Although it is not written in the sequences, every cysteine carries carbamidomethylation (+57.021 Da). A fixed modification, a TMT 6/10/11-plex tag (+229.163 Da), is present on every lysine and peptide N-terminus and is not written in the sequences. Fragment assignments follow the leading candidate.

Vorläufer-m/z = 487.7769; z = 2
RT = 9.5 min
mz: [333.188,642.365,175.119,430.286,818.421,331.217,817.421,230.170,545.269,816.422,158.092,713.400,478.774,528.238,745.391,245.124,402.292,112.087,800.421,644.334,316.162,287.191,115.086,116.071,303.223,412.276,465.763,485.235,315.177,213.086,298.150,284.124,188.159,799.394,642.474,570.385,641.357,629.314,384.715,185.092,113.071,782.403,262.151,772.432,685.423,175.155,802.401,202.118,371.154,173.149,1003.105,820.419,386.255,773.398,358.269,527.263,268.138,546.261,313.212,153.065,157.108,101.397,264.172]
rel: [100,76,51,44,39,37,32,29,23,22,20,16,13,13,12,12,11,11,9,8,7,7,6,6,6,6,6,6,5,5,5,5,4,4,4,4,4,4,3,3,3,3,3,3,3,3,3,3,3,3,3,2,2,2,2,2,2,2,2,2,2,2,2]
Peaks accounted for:
mz,ion
175.119,y1
262.151,y2
333.188,y3
545.269,y5
644.334,y6
331.217,b1
430.286,b2
642.365,b4
713.400,b5
157.108,y1-H2O
158.092,y1-NH3
245.124,y2-NH3
315.177,y3-H2O
316.162,y3-NH3
528.238,y5-NH3
412.276,b2-H2O
303.223,a1
402.292,a2
478.774,precursor-H2O++
185.092,PD-CO internal
213.086,PD internal
284.124,PDA internal
371.154,PDAS internal
112.087,imm(R-NH3)
230.170,intact tag
Leading candidate: TVPDASR
Match probability: 0.98
PTMs: only the fixed ones; Calculated mass: 973.5395 Da; Precursor mass error: -0.3 ppm; Explained intensity: 69%; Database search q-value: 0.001; Precursor neutral mass: 973.539 Da; Residues the ladder does not order: P3-D4

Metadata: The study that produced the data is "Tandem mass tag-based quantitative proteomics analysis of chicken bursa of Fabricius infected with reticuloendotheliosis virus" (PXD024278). Species of origin: Gallus gallus. Sample conditions: strain: specific-pathogen-free chicken; material: bursa of Fabricius; fraction: 8. Cleaved with trypsin. Instrument: Q Exactive Plus, HCD.